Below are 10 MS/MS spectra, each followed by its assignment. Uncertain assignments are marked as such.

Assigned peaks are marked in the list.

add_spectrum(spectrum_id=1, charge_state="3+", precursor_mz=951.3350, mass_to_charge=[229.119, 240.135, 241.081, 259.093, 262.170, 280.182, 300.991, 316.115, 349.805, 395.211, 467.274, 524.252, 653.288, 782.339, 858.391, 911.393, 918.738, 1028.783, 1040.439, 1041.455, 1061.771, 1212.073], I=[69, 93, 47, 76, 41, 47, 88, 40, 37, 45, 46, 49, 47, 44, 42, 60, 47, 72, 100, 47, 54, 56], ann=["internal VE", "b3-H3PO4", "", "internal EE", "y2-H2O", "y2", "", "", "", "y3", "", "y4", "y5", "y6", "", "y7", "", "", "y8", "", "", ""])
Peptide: VS(+79.97)ALEEDM(+15.99)DDVES(+79.97)SEEEEEEDEK(+4.03)
P(correct): 0.50
Runners-up: VSALEEDM(+15.99)DDVES(+79.97)S(+79.97)EEEEEEDEK(+4.03) - 0.25; VS(+79.97)ALEEDM(+15.99)DDVESS(+79.97)EEEEEEDEK(+4.03) - 0.15
The doubt is over which residue is modified.
Measured neutral mass: 2850.983 Da

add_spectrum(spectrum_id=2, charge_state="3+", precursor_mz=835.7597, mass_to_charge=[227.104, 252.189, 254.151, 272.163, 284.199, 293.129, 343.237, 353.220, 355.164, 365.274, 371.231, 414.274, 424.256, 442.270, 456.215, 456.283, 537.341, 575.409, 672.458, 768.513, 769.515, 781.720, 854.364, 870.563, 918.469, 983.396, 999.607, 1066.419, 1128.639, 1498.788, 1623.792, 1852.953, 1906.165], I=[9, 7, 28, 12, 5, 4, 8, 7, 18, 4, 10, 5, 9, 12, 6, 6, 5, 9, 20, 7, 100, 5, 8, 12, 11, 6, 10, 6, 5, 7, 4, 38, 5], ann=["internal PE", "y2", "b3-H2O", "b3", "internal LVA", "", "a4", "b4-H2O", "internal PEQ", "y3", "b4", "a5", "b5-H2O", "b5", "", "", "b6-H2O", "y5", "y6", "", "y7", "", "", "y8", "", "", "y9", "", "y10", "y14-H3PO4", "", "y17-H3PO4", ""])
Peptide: ASLVALPEQTAS(+79.97)EEETPPPLLTK(+4.03)
P(correct): 0.60
Runners-up: ASLVALPEQT(+79.97)ASEEETPPPLLTK(+4.03) - 0.40
The doubt is over which residue is modified.
Measured neutral mass: 2504.257 Da

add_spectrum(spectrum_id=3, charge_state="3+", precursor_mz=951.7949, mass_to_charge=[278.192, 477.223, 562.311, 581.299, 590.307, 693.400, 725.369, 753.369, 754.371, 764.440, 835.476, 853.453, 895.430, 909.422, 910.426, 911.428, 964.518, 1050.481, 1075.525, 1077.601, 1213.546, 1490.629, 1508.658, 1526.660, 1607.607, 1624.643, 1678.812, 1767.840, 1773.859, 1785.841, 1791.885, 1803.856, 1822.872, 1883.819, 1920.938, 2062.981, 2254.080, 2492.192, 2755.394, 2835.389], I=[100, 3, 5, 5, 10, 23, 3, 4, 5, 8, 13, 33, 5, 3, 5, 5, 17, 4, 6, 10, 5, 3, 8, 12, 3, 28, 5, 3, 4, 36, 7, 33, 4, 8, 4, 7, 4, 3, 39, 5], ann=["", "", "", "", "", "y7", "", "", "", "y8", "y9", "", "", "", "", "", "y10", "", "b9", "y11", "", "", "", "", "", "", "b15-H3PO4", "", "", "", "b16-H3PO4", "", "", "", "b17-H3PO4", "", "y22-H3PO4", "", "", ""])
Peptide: K(+4.03)IQQGEEEEK(+4.03)ESS(+79.97)GEIEAAPVTGTGR(+6.02)
P(correct): 0.45
Runners-up: K(+4.03)IQQGEEEEK(+4.03)ES(+79.97)SGEIEAAPVTGTGR(+6.02) - 0.45
The doubt is over which residue is modified.
Measured neutral mass: 2852.363 Da

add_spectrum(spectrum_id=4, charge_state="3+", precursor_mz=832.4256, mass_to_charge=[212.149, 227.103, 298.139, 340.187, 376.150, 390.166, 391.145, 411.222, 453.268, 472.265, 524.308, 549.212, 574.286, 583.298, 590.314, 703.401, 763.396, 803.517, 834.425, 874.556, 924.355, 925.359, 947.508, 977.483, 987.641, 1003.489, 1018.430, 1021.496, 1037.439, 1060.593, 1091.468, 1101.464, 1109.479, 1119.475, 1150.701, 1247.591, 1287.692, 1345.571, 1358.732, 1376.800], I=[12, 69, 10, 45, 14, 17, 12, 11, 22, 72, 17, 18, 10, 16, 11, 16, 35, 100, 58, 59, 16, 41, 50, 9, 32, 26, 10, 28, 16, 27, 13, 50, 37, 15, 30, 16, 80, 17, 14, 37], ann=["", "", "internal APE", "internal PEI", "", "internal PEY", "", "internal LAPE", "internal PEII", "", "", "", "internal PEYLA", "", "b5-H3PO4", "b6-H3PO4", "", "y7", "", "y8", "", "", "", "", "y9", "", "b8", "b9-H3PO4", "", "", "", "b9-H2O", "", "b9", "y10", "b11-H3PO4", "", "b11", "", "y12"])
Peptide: GR(+6.02)TWT(+79.97)LC(+57.02)GTPEYLAPEIILSK(+4.03)
P(correct): 0.60
Runners-up: GR(+6.02)T(+79.97)WTLC(+57.02)GTPEYLAPEIILSK(+4.03) - 0.30
The doubt is over which residue is modified.
Measured neutral mass: 2494.255 Da

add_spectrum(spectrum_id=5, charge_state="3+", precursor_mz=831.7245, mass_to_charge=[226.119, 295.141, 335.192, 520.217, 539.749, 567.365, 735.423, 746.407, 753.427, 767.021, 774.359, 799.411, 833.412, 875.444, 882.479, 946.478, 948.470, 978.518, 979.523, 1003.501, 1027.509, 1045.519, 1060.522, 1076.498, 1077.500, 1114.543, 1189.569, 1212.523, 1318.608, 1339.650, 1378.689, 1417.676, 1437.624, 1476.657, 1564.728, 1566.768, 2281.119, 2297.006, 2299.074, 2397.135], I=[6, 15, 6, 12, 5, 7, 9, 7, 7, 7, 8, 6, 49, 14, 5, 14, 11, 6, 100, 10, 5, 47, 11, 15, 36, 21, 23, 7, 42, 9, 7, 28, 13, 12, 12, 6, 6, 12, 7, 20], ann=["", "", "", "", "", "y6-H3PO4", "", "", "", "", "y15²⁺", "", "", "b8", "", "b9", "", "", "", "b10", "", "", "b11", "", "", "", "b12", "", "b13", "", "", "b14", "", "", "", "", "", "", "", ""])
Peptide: K(+4.03)GQEADLEAGGEEVPEANGS(+79.97)AGK(+4.03)R(+6.02)
P(correct): 0.90
Bond coverage: 7 of 23; Measured neutral mass: 2492.152 Da; Order taken from the database: K1-E8, P15-R24

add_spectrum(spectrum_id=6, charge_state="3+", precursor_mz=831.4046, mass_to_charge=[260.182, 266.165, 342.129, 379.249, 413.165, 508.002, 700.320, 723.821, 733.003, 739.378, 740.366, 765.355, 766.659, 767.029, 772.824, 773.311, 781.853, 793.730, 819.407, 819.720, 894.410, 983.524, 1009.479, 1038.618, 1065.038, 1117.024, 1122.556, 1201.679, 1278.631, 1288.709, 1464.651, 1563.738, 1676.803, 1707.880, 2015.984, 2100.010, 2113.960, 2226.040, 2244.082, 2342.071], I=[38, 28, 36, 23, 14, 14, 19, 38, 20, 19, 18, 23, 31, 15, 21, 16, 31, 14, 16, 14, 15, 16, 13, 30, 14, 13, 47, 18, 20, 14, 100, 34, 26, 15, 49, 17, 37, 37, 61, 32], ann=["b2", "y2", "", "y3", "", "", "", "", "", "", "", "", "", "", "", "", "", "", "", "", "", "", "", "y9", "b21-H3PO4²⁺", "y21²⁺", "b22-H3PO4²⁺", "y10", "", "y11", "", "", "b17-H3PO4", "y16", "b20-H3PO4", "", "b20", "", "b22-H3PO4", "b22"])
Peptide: R(+6.02)PPSS(+79.97)SSSSSASSYTGR(+6.02)PIELDK(+4.03)
P(correct): 0.20
Runners-up: R(+6.02)PPSSS(+79.97)SSSSASSYTGR(+6.02)PIELDK(+4.03) - 0.15; R(+6.02)PPSSSS(+79.97)SSSASSYTGR(+6.02)PIELDK(+4.03) - 0.15; R(+6.02)PPS(+79.97)SSSSSSASSYTGR(+6.02)PIELDK(+4.03) - 0.15
The doubt is over which residue is modified.
Measured neutral mass: 2491.192 Da

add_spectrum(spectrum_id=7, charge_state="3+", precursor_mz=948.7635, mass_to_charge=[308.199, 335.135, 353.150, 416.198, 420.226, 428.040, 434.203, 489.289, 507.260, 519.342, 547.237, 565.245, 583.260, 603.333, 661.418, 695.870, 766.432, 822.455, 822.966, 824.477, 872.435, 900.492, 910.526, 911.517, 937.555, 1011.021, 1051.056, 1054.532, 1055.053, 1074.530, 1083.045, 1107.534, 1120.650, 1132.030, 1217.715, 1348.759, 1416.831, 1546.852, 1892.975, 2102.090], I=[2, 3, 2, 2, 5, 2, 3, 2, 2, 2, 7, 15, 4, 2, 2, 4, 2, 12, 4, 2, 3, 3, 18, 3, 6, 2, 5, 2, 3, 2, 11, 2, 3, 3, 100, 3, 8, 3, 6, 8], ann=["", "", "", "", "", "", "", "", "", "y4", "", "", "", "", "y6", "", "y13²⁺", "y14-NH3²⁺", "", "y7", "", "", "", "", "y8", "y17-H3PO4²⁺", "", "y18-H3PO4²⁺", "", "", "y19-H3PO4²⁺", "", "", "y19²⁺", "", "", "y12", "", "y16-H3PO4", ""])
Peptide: EAT(+79.97)SLGSQS(+79.97)YEDM(+15.99)R(+6.02)GILYAAPQLR(+6.02)
P(correct): 0.45
Runners-up: EATS(+79.97)LGSQS(+79.97)YEDM(+15.99)R(+6.02)GILYAAPQLR(+6.02) - 0.40
The doubt is over which residue is modified.
Measured neutral mass: 2843.269 Da

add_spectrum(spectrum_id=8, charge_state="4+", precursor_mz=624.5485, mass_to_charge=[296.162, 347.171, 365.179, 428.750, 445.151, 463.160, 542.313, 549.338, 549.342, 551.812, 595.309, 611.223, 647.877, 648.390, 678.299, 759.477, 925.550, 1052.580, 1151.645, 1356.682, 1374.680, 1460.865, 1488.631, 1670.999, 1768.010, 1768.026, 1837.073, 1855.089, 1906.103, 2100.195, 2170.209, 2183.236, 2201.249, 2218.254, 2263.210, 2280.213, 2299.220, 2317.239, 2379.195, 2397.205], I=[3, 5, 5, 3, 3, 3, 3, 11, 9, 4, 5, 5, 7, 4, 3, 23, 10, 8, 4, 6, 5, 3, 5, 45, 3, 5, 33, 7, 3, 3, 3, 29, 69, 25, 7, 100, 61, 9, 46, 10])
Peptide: no confident match
Measured neutral mass: 2494.165 Da

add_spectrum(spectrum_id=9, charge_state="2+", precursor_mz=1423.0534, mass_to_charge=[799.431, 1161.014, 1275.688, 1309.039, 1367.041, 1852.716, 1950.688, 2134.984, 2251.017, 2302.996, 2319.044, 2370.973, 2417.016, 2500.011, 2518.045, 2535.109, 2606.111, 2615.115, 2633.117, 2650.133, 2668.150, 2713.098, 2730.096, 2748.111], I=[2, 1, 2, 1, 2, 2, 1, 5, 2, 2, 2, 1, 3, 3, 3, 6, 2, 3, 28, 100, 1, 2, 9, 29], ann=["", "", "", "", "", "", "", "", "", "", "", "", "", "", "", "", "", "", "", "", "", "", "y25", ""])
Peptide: DM(+15.99)K(+4.03)GGQDDDDAETGLT(+79.97)EGEGEGEEEK(+4.03)
P(correct): 0.35
Runners-up: DM(+15.99)K(+4.03)GGQDDDDAET(+79.97)GLTEGEGEGEEEK(+4.03) - 0.25
The doubt is over which residue is modified.
Measured neutral mass: 2844.092 Da

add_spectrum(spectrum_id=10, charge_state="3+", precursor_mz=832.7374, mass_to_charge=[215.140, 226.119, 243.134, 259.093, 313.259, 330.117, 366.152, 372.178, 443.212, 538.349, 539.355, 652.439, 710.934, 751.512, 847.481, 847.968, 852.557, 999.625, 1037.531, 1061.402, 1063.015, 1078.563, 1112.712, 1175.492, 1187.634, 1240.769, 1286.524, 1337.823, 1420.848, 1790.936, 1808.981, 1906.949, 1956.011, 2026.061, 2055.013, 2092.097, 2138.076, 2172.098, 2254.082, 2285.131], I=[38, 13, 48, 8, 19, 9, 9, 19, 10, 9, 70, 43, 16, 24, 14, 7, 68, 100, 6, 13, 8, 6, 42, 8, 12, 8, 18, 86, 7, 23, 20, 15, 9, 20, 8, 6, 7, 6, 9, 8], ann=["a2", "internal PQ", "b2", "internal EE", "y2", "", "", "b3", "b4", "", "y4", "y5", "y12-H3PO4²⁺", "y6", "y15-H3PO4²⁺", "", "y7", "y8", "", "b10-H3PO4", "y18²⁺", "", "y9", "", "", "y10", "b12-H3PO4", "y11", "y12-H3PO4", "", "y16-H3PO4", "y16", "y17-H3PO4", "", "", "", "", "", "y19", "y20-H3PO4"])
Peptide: IEEAM(+15.99)DGSET(+79.97)PQLFTVLPEK(+4.03)R(+6.02)
P(correct): 0.98
Bond coverage: 13 of 20; Measured neutral mass: 2495.190 Da; Order taken from the database: I1-E2, D6-T10, P18-E19, K20-R21

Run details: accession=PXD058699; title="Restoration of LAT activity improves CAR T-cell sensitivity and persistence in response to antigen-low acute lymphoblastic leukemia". The biological source of the sample is Homo sapiens. Enzyme used for proteolysis: trypsin. Acquired on Q Exactive HF-X. Charge deconvolution was applied to those fragments whose charge was readable.